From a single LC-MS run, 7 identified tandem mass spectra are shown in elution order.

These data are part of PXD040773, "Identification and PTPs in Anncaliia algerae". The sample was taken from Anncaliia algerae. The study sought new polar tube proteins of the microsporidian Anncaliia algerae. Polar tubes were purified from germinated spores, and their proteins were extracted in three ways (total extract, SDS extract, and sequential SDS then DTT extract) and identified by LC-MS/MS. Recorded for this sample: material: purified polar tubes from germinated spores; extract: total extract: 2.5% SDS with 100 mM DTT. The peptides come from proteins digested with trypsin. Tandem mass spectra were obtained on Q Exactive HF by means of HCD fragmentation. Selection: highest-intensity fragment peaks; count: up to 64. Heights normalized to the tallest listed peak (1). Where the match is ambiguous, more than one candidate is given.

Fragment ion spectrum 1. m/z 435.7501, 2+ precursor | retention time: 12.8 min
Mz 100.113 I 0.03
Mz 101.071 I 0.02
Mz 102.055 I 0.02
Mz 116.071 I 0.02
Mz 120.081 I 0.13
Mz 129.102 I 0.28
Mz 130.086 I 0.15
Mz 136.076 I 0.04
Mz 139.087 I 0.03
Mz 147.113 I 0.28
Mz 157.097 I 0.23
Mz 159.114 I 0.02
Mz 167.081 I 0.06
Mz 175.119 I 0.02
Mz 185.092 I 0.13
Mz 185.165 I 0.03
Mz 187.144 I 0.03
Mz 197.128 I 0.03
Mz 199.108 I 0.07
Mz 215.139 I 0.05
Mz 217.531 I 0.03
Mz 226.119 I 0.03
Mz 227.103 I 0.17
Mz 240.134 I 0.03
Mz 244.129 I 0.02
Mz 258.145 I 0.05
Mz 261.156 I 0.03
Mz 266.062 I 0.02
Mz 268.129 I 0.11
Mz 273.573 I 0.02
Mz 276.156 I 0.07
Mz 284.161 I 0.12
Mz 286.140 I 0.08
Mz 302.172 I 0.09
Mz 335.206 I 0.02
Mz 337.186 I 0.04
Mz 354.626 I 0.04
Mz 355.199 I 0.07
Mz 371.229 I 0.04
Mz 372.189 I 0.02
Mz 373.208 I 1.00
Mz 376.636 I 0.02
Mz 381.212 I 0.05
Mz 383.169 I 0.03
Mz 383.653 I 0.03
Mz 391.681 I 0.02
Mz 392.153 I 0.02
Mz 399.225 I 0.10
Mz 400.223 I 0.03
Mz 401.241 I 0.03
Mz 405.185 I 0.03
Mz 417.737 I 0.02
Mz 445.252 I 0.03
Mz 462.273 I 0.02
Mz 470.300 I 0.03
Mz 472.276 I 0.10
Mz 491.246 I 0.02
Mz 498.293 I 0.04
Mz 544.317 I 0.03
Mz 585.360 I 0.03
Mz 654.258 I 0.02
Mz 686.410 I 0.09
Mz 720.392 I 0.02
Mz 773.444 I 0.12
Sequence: PSTLVPEK
How sure: 0.99
Close rivals: none
Elemental formula: C39H67N9O13
Explained intensity: 79%
Protein's organism: Anncaliia algerae
Assignments:
Mz 100.113 I 0.03 ann ?
Mz 101.071 I 0.02 ann ?
Mz 102.055 I 0.02 ann imm(E)
Mz 116.071 I 0.02 ann ?
Mz 120.081 I 0.13 ann ?
Mz 129.102 I 0.28 ann y1-H2O
Mz 130.086 I 0.15 ann y1-NH3
Mz 136.076 I 0.04 ann ?
Mz 139.087 I 0.03 ann ?
Mz 147.113 I 0.28 ann y1
Mz 157.097 I 0.23 ann a2
Mz 159.114 I 0.02 ann ?
Mz 167.081 I 0.06 ann b2-H2O
Mz 175.119 I 0.02 ann ?
Mz 185.092 I 0.13 ann b2
Mz 185.165 I 0.03 ann ?
Mz 187.144 I 0.03 ann int. TL-CO
Mz 197.128 I 0.03 ann int. VP
Mz 199.108 I 0.07 ann int. PE-CO
Mz 215.139 I 0.05 ann int. TL
Mz 217.531 I 0.03 ann ?
Mz 226.119 I 0.03 ann ?
Mz 227.103 I 0.17 ann int. PE
Mz 240.134 I 0.03 ann ?
Mz 244.129 I 0.02 ann ?
Mz 258.145 I 0.05 ann a3
Mz 261.156 I 0.03 ann ?
Mz 266.062 I 0.02 ann ?
Mz 268.129 I 0.11 ann b3-H2O
Mz 273.573 I 0.02 ann ?
Mz 276.156 I 0.07 ann y2
Mz 284.161 I 0.12 ann int. STL-H2O
Mz 286.140 I 0.08 ann b3
Mz 302.172 I 0.09 ann int. STL
Mz 335.206 I 0.02 ann ?
Mz 337.186 I 0.04 ann ?
Mz 354.626 I 0.04 ann ?
Mz 355.199 I 0.07 ann y3-H2O
Mz 371.229 I 0.04 ann a4
Mz 372.189 I 0.02 ann ?
Mz 373.208 I 1.00 ann y3
Mz 376.636 I 0.02 ann ?
Mz 381.212 I 0.05 ann b4-H2O
Mz 383.169 I 0.03 ann ?
Mz 383.653 I 0.03 ann ?
Mz 391.681 I 0.02 ann ?
Mz 392.153 I 0.02 ann ?
Mz 399.225 I 0.10 ann b4
Mz 400.223 I 0.03 ann ?
Mz 401.241 I 0.03 ann int. STLV
Mz 405.185 I 0.03 ann ?
Mz 417.737 I 0.02 ann ?
Mz 445.252 I 0.03 ann ?
Mz 462.273 I 0.02 ann ?
Mz 470.300 I 0.03 ann a5
Mz 472.276 I 0.10 ann y4
Mz 491.246 I 0.02 ann ?
Mz 498.293 I 0.04 ann b5
Mz 544.317 I 0.03 ann ?
Mz 585.360 I 0.03 ann y5
Mz 654.258 I 0.02 ann ?
Mz 686.410 I 0.09 ann y6
Mz 720.392 I 0.02 ann ?
Mz 773.444 I 0.12 ann y7

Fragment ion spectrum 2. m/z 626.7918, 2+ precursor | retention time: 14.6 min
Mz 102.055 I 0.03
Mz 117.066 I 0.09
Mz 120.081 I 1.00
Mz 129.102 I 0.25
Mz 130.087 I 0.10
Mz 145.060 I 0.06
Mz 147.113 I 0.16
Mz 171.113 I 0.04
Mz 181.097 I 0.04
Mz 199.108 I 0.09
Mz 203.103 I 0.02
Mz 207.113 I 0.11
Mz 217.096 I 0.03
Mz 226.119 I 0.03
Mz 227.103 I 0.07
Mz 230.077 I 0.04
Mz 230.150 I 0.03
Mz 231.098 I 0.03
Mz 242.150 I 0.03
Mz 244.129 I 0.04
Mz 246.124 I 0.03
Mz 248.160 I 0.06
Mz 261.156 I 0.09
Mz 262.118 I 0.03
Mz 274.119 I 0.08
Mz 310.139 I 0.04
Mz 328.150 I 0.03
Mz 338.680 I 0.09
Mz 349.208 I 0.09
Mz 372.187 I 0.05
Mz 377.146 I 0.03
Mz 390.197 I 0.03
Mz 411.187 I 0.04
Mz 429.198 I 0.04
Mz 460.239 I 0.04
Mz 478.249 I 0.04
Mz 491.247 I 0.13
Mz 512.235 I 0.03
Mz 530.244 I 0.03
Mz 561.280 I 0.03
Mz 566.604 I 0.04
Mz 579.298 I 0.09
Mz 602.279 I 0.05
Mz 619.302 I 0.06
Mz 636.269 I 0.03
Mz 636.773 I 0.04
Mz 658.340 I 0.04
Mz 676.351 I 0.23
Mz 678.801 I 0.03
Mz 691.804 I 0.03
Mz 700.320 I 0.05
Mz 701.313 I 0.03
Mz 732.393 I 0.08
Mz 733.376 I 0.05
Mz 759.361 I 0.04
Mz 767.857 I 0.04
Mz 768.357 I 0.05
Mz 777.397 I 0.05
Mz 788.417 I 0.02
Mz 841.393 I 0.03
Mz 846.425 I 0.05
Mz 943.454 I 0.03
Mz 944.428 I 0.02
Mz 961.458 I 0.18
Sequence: GSFN(+0.98)NLQTENK
How sure: 0.95
Close rivals: none
Elemental formula: C52H81N15O21
Explained intensity: 59%
Protein's organism: Anncaliia algerae
Assignments:
Mz 102.055 I 0.03 ann imm(E)
Mz 117.066 I 0.09 ann a2
Mz 120.081 I 1.00 ann imm(F)
Mz 129.102 I 0.25 ann y1-H2O
Mz 130.087 I 0.10 ann y1-NH3
Mz 145.060 I 0.06 ann b2
Mz 147.113 I 0.16 ann y1
Mz 171.113 I 0.04 ann ?
Mz 181.097 I 0.04 ann ?
Mz 199.108 I 0.09 ann ?
Mz 203.103 I 0.02 ann int. TE-CO
Mz 207.113 I 0.11 ann ?
Mz 217.096 I 0.03 ann ?
Mz 226.119 I 0.03 ann ?
Mz 227.103 I 0.07 ann ?
Mz 230.077 I 0.04 ann int. N(+0.98)N
Mz 230.150 I 0.03 ann ?
Mz 231.098 I 0.03 ann int. TE
Mz 242.150 I 0.03 ann int. LQ
Mz 244.129 I 0.04 ann y2-NH3
Mz 246.124 I 0.03 ann ?
Mz 248.160 I 0.06 ann ?
Mz 261.156 I 0.09 ann y2
Mz 262.118 I 0.03 ann ?
Mz 274.119 I 0.08 ann b3-H2O
Mz 310.139 I 0.04 ann ?
Mz 328.150 I 0.03 ann ?
Mz 338.680 I 0.09 ann ?
Mz 349.208 I 0.09 ann ?
Mz 372.187 I 0.05 ann y3-H2O
Mz 377.146 I 0.03 ann int. FN(+0.98)N
Mz 390.197 I 0.03 ann y3
Mz 411.187 I 0.04 ann ?
Mz 429.198 I 0.04 ann ?
Mz 460.239 I 0.04 ann ?
Mz 478.249 I 0.04 ann ?
Mz 491.247 I 0.13 ann y4
Mz 512.235 I 0.03 ann ?
Mz 530.244 I 0.03 ann ?
Mz 561.280 I 0.03 ann ?
Mz 566.604 I 0.04 ann ?
Mz 579.298 I 0.09 ann ?
Mz 602.279 I 0.05 ann y5-NH3
Mz 619.302 I 0.06 ann y5
Mz 636.269 I 0.03 ann ?
Mz 636.773 I 0.04 ann ?
Mz 658.340 I 0.04 ann ?
Mz 676.351 I 0.23 ann ?
Mz 678.801 I 0.03 ann ?
Mz 691.804 I 0.03 ann ?
Mz 700.320 I 0.05 ann ?
Mz 701.313 I 0.03 ann ?
Mz 732.393 I 0.08 ann y6
Mz 733.376 I 0.05 ann ?
Mz 759.361 I 0.04 ann ?
Mz 767.857 I 0.04 ann ?
Mz 768.357 I 0.05 ann ?
Mz 777.397 I 0.05 ann ?
Mz 788.417 I 0.02 ann ?
Mz 841.393 I 0.03 ann ?
Mz 846.425 I 0.05 ann y7
Mz 943.454 I 0.03 ann y8-H2O
Mz 944.428 I 0.02 ann y8-NH3
Mz 961.458 I 0.18 ann y8

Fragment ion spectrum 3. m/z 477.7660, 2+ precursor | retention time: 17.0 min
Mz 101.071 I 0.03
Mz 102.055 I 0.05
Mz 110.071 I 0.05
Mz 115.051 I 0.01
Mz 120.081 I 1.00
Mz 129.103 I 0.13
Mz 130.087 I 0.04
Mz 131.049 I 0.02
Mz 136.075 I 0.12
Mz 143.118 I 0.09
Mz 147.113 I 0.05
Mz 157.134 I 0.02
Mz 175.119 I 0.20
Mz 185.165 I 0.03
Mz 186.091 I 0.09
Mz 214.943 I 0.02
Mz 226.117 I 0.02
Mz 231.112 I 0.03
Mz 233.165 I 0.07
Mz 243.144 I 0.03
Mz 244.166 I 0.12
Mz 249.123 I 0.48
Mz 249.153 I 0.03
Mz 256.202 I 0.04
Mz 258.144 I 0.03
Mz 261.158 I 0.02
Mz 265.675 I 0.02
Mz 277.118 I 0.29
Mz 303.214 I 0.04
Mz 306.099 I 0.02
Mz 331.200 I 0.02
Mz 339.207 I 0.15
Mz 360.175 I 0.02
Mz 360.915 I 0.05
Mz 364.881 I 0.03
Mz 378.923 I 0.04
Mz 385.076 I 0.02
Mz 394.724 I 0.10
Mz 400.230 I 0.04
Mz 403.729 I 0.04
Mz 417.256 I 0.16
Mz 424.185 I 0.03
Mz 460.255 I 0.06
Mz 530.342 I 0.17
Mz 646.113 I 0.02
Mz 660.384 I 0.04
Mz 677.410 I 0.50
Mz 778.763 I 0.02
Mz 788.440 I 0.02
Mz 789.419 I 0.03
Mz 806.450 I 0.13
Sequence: FEFINKR via the M+1 peak
How sure: 0.99
Close rivals: none
Elemental formula: C45H68N12O11
Explained intensity: 75%
Protein's organism: Anncaliia algerae
Assignments:
Mz 101.071 I 0.03 ann ?
Mz 102.055 I 0.05 ann imm(E)
Mz 110.071 I 0.05 ann ?
Mz 115.051 I 0.01 ann ?
Mz 120.081 I 1.00 ann imm(F)
Mz 129.103 I 0.13 ann ?
Mz 130.087 I 0.04 ann ?
Mz 131.049 I 0.02 ann ?
Mz 136.075 I 0.12 ann ?
Mz 143.118 I 0.09 ann ?
Mz 147.113 I 0.05 ann ?
Mz 157.134 I 0.02 ann ?
Mz 175.119 I 0.20 ann y1
Mz 185.165 I 0.03 ann ?
Mz 186.091 I 0.09 ann ?
Mz 214.943 I 0.02 ann ?
Mz 226.117 I 0.02 ann ?
Mz 231.112 I 0.03 ann ?
Mz 233.165 I 0.07 ann int. FI-CO
Mz 243.144 I 0.03 ann int. NK
Mz 244.166 I 0.12 ann ?
Mz 249.123 I 0.48 ann a2
Mz 249.153 I 0.03 ann ?
Mz 256.202 I 0.04 ann ?
Mz 258.144 I 0.03 ann ?
Mz 261.158 I 0.02 ann int. FI
Mz 265.675 I 0.02 ann y4 2+
Mz 277.118 I 0.29 ann b2
Mz 303.214 I 0.04 ann y2
Mz 306.099 I 0.02 ann ?
Mz 331.200 I 0.02 ann ?
Mz 339.207 I 0.15 ann y5 2+
Mz 360.175 I 0.02 ann ?
Mz 360.915 I 0.05 ann ?
Mz 364.881 I 0.03 ann ?
Mz 378.923 I 0.04 ann ?
Mz 385.076 I 0.02 ann ?
Mz 394.724 I 0.10 ann y6-H2O 2+
Mz 400.230 I 0.04 ann y3-NH3
Mz 403.729 I 0.04 ann y6 2+
Mz 417.256 I 0.16 ann y3
Mz 424.185 I 0.03 ann b3
Mz 460.255 I 0.06 ann ?
Mz 530.342 I 0.17 ann y4
Mz 646.113 I 0.02 ann ?
Mz 660.384 I 0.04 ann y5-NH3
Mz 677.410 I 0.50 ann y5
Mz 778.763 I 0.02 ann ?
Mz 788.440 I 0.02 ann y6-H2O
Mz 789.419 I 0.03 ann y6-NH3
Mz 806.450 I 0.13 ann y6

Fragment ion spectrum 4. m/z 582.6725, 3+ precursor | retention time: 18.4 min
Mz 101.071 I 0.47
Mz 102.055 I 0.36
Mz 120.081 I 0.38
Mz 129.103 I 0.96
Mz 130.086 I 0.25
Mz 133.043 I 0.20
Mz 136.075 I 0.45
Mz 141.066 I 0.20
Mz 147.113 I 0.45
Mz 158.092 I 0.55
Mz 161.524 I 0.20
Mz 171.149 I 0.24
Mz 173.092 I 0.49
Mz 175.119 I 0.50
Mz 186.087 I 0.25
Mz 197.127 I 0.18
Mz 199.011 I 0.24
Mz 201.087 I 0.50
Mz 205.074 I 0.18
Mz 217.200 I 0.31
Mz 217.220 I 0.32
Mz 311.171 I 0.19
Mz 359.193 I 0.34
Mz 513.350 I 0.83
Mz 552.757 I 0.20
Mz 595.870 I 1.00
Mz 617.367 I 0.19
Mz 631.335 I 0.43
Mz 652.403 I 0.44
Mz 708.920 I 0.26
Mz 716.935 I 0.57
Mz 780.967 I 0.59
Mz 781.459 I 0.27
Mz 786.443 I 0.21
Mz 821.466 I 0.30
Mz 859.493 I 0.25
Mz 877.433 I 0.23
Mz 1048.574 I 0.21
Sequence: NAQEIPIRPVDKPLR
How sure: 0.90
Close rivals: none
Elemental formula: C77H132N24O22
Explained intensity: 38%
Protein's organism: Anncaliia algerae
Peptide ends: one end was not made by the enzyme
Assignments:
Mz 101.071 I 0.47 ann imm(Q)
Mz 102.055 I 0.36 ann imm(E)
Mz 120.081 I 0.38 ann ?
Mz 129.103 I 0.96 ann ?
Mz 130.086 I 0.25 ann ?
Mz 133.043 I 0.20 ann ?
Mz 136.075 I 0.45 ann ?
Mz 141.066 I 0.20 ann ?
Mz 147.113 I 0.45 ann ?
Mz 158.092 I 0.55 ann a2
Mz 161.524 I 0.20 ann ?
Mz 171.149 I 0.24 ann ?
Mz 173.092 I 0.49 ann ?
Mz 175.119 I 0.50 ann y1
Mz 186.087 I 0.25 ann b2
Mz 197.127 I 0.18 ann ?
Mz 199.011 I 0.24 ann ?
Mz 201.087 I 0.50 ann ?
Mz 205.074 I 0.18 ann ?
Mz 217.200 I 0.31 ann ?
Mz 217.220 I 0.32 ann ?
Mz 311.171 I 0.19 ann ?
Mz 359.193 I 0.34 ann ?
Mz 513.350 I 0.83 ann y4
Mz 552.757 I 0.20 ann ?
Mz 595.870 I 1.00 ann y10 2+
Mz 617.367 I 0.19 ann ?
Mz 631.335 I 0.43 ann ?
Mz 652.403 I 0.44 ann ?
Mz 708.920 I 0.26 ann ?
Mz 716.935 I 0.57 ann y12 2+
Mz 780.967 I 0.59 ann y13 2+
Mz 781.459 I 0.27 ann ?
Mz 786.443 I 0.21 ann b14 2+
Mz 821.466 I 0.30 ann ?
Mz 859.493 I 0.25 ann ?
Mz 877.433 I 0.23 ann ?
Mz 1048.574 I 0.21 ann ?

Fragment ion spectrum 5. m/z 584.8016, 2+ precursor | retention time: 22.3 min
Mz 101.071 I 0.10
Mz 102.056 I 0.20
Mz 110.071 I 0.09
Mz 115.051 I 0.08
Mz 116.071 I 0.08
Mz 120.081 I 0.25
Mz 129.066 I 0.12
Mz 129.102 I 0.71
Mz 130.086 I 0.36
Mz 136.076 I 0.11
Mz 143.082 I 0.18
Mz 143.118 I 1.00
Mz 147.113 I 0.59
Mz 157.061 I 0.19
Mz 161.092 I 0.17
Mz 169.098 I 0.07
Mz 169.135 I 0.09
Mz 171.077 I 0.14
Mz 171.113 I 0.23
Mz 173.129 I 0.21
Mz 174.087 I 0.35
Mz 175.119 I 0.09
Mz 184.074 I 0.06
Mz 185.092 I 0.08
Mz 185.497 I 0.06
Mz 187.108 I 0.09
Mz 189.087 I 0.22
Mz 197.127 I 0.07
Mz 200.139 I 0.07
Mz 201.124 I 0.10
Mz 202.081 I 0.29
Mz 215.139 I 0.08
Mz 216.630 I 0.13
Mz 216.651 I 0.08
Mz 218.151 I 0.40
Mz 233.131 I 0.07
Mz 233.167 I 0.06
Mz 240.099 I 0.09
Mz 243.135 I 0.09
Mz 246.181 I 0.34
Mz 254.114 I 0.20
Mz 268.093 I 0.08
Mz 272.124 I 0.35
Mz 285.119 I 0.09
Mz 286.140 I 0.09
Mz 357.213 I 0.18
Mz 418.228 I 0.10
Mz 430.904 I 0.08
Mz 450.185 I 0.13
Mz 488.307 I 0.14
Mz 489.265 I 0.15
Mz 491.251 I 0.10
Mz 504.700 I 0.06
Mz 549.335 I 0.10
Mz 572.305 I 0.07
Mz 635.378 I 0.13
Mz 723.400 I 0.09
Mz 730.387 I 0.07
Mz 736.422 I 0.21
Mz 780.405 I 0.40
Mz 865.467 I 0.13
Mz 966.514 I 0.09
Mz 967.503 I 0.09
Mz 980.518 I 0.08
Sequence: NSTETFLEVK via the M+1 peak
How sure: 0.99
Close rivals: none
Elemental formula: C51H82N12O19
Explained intensity: 38%
Protein's organism: Anncaliia algerae
Assignments:
Mz 101.071 I 0.10 ann ?
Mz 102.056 I 0.20 ann imm(E)
Mz 110.071 I 0.09 ann ?
Mz 115.051 I 0.08 ann ?
Mz 116.071 I 0.08 ann ?
Mz 120.081 I 0.25 ann imm(F)
Mz 129.066 I 0.12 ann ?
Mz 129.102 I 0.71 ann y1-H2O
Mz 130.086 I 0.36 ann y1-NH3
Mz 136.076 I 0.11 ann ?
Mz 143.082 I 0.18 ann ?
Mz 143.118 I 1.00 ann ?
Mz 147.113 I 0.59 ann y1
Mz 157.061 I 0.19 ann ?
Mz 161.092 I 0.17 ann ?
Mz 169.098 I 0.07 ann ?
Mz 169.135 I 0.09 ann ?
Mz 171.077 I 0.14 ann ?
Mz 171.113 I 0.23 ann ?
Mz 173.129 I 0.21 ann ?
Mz 174.087 I 0.35 ann a2
Mz 175.119 I 0.09 ann ?
Mz 184.074 I 0.06 ann b2-H2O
Mz 185.092 I 0.08 ann ?
Mz 185.497 I 0.06 ann ?
Mz 187.108 I 0.09 ann ?
Mz 189.087 I 0.22 ann ?
Mz 197.127 I 0.07 ann ?
Mz 200.139 I 0.07 ann ?
Mz 201.124 I 0.10 ann ?
Mz 202.081 I 0.29 ann b2
Mz 215.139 I 0.08 ann ?
Mz 216.630 I 0.13 ann ?
Mz 216.651 I 0.08 ann ?
Mz 218.151 I 0.40 ann ?
Mz 233.131 I 0.07 ann ?
Mz 233.167 I 0.06 ann ?
Mz 240.099 I 0.09 ann ?
Mz 243.135 I 0.09 ann ?
Mz 246.181 I 0.34 ann y2
Mz 254.114 I 0.20 ann ?
Mz 268.093 I 0.08 ann ?
Mz 272.124 I 0.35 ann ?
Mz 285.119 I 0.09 ann b3-H2O
Mz 286.140 I 0.09 ann ?
Mz 357.213 I 0.18 ann y3-H2O
Mz 418.228 I 0.10 ann ?
Mz 430.904 I 0.08 ann ?
Mz 450.185 I 0.13 ann ?
Mz 488.307 I 0.14 ann y4
Mz 489.265 I 0.15 ann ?
Mz 491.251 I 0.10 ann int. ETFL
Mz 504.700 I 0.06 ann ?
Mz 549.335 I 0.10 ann ?
Mz 572.305 I 0.07 ann ?
Mz 635.378 I 0.13 ann y5
Mz 723.400 I 0.09 ann ?
Mz 730.387 I 0.07 ann ?
Mz 736.422 I 0.21 ann y6
Mz 780.405 I 0.40 ann ?
Mz 865.467 I 0.13 ann y7
Mz 966.514 I 0.09 ann y8
Mz 967.503 I 0.09 ann ?
Mz 980.518 I 0.08 ann ?

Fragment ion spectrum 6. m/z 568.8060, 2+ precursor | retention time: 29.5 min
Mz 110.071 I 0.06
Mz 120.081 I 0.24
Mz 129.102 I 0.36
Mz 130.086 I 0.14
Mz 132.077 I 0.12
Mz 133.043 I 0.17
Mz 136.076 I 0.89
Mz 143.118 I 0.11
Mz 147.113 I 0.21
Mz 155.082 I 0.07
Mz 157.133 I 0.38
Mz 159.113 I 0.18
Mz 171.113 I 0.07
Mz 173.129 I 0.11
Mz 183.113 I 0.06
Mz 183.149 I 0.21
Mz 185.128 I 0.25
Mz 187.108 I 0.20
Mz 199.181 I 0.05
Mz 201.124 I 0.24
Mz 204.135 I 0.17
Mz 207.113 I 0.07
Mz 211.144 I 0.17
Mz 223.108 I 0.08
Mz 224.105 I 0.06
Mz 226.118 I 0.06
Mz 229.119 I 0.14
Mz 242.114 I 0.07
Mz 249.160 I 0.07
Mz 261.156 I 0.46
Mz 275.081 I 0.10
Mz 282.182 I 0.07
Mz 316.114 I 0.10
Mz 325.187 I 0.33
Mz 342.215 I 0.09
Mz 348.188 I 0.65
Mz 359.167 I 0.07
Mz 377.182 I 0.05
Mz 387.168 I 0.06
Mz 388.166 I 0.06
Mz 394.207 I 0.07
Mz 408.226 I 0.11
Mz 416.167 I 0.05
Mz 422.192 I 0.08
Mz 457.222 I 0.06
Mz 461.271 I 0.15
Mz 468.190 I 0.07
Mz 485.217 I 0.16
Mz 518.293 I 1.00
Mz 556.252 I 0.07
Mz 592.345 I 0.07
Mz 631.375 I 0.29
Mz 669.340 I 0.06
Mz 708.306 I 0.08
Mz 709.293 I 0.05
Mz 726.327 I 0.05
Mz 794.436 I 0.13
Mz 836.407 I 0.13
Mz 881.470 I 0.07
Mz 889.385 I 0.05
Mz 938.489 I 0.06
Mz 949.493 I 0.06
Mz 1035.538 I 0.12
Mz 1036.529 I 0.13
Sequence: VSIDEALFNK via the M+1 peak
How sure: 0.99
Close rivals: none
Elemental formula: C51H82N12O17
Explained intensity: 23%
Protein's organism: Anncaliia algerae
Assignments:
Mz 110.071 I 0.06 ann ?
Mz 120.081 I 0.24 ann imm(F)
Mz 129.102 I 0.36 ann y1-H2O
Mz 130.086 I 0.14 ann y1-NH3
Mz 132.077 I 0.12 ann ?
Mz 133.043 I 0.17 ann ?
Mz 136.076 I 0.89 ann ?
Mz 143.118 I 0.11 ann ?
Mz 147.113 I 0.21 ann y1
Mz 155.082 I 0.07 ann ?
Mz 157.133 I 0.38 ann ?
Mz 159.113 I 0.18 ann a2
Mz 171.113 I 0.07 ann ?
Mz 173.129 I 0.11 ann ?
Mz 183.113 I 0.06 ann ?
Mz 183.149 I 0.21 ann ?
Mz 185.128 I 0.25 ann ?
Mz 187.108 I 0.20 ann b2
Mz 199.181 I 0.05 ann ?
Mz 201.124 I 0.24 ann ?
Mz 204.135 I 0.17 ann ?
Mz 207.113 I 0.07 ann ?
Mz 211.144 I 0.17 ann ?
Mz 223.108 I 0.08 ann ?
Mz 224.105 I 0.06 ann ?
Mz 226.118 I 0.06 ann ?
Mz 229.119 I 0.14 ann ?
Mz 242.114 I 0.07 ann ?
Mz 249.160 I 0.07 ann ?
Mz 261.156 I 0.46 ann y2
Mz 275.081 I 0.10 ann ?
Mz 282.182 I 0.07 ann b3-H2O
Mz 316.114 I 0.10 ann ?
Mz 325.187 I 0.33 ann ?
Mz 342.215 I 0.09 ann ?
Mz 348.188 I 0.65 ann ?
Mz 359.167 I 0.07 ann ?
Mz 377.182 I 0.05 ann ?
Mz 387.168 I 0.06 ann ?
Mz 388.166 I 0.06 ann ?
Mz 394.207 I 0.07 ann ?
Mz 408.226 I 0.11 ann y3
Mz 416.167 I 0.05 ann ?
Mz 422.192 I 0.08 ann ?
Mz 457.222 I 0.06 ann ?
Mz 461.271 I 0.15 ann ?
Mz 468.190 I 0.07 ann ?
Mz 485.217 I 0.16 ann ?
Mz 518.293 I 1.00 ann ?
Mz 556.252 I 0.07 ann ?
Mz 592.345 I 0.07 ann y5
Mz 631.375 I 0.29 ann ?
Mz 669.340 I 0.06 ann ?
Mz 708.306 I 0.08 ann ?
Mz 709.293 I 0.05 ann ?
Mz 726.327 I 0.05 ann ?
Mz 794.436 I 0.13 ann ?
Mz 836.407 I 0.13 ann y7
Mz 881.470 I 0.07 ann ?
Mz 889.385 I 0.05 ann ?
Mz 938.489 I 0.06 ann ?
Mz 949.493 I 0.06 ann y8
Mz 1035.538 I 0.12 ann ?
Mz 1036.529 I 0.13 ann y9

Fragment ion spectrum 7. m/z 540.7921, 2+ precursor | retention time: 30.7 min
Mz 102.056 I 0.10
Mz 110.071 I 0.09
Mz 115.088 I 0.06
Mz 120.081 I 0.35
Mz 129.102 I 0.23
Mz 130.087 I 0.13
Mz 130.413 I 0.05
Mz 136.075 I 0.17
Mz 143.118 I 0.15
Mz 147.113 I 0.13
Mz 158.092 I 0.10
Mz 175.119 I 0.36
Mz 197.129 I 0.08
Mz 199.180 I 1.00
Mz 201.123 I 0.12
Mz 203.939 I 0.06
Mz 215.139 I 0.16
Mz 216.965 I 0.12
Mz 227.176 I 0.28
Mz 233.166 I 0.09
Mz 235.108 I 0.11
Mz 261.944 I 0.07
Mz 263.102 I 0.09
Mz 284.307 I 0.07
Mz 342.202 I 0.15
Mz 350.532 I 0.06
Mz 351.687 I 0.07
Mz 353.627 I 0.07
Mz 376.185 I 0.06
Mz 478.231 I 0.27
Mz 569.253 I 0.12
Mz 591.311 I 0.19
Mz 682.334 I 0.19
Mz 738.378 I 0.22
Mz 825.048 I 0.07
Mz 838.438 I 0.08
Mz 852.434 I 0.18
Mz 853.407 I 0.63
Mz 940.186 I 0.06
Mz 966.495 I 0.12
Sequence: ILDFISSER via the M+1 peak
How sure: 0.99
Close rivals: none
Elemental formula: C48H78N12O16
Explained intensity: 62%
Protein's organism: Anncaliia algerae
Assignments:
Mz 102.056 I 0.10 ann imm(E)
Mz 110.071 I 0.09 ann ?
Mz 115.088 I 0.06 ann ?
Mz 120.081 I 0.35 ann imm(F)
Mz 129.102 I 0.23 ann ?
Mz 130.087 I 0.13 ann ?
Mz 130.413 I 0.05 ann ?
Mz 136.075 I 0.17 ann ?
Mz 143.118 I 0.15 ann ?
Mz 147.113 I 0.13 ann ?
Mz 158.092 I 0.10 ann y1-NH3
Mz 175.119 I 0.36 ann y1
Mz 197.129 I 0.08 ann ?
Mz 199.180 I 1.00 ann a2
Mz 201.123 I 0.12 ann int. IS
Mz 203.939 I 0.06 ann ?
Mz 215.139 I 0.16 ann ?
Mz 216.965 I 0.12 ann ?
Mz 227.176 I 0.28 ann b2
Mz 233.166 I 0.09 ann ?
Mz 235.108 I 0.11 ann int. DF-CO
Mz 261.944 I 0.07 ann ?
Mz 263.102 I 0.09 ann int. DF
Mz 284.307 I 0.07 ann ?
Mz 342.202 I 0.15 ann b3
Mz 350.532 I 0.06 ann ?
Mz 351.687 I 0.07 ann ?
Mz 353.627 I 0.07 ann ?
Mz 376.185 I 0.06 ann int. LDF
Mz 478.231 I 0.27 ann y4
Mz 569.253 I 0.12 ann ?
Mz 591.311 I 0.19 ann y5
Mz 682.334 I 0.19 ann ?
Mz 738.378 I 0.22 ann y6
Mz 825.048 I 0.07 ann ?
Mz 838.438 I 0.08 ann ?
Mz 852.434 I 0.18 ann ?
Mz 853.407 I 0.63 ann y7
Mz 940.186 I 0.06 ann ?
Mz 966.495 I 0.12 ann y8